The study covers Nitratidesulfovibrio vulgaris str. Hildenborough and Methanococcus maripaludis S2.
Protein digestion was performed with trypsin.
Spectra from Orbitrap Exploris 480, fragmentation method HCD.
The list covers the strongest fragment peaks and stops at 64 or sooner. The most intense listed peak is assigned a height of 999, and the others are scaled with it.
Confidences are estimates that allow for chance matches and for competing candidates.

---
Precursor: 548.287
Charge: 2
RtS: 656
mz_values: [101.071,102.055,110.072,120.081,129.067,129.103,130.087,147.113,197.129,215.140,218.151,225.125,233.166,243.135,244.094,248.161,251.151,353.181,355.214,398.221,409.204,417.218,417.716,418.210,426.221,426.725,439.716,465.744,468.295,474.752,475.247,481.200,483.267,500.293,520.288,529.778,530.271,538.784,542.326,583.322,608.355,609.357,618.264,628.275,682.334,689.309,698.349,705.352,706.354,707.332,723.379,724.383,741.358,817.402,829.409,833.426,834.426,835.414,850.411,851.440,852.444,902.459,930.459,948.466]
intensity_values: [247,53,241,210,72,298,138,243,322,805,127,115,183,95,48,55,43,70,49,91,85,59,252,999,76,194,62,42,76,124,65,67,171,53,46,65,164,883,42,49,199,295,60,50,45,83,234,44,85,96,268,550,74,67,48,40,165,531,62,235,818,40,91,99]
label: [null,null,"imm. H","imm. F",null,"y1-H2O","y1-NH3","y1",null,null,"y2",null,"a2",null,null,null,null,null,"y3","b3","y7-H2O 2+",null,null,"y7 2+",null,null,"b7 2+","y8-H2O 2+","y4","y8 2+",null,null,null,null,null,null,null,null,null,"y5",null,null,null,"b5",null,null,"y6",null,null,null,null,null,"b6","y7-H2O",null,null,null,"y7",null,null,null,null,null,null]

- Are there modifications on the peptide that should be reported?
  No, nothing to report.

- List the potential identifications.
  FLHDDLHAK, 99%

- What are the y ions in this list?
  y1, y2, y3, y4, y5, y6, y7 and y8.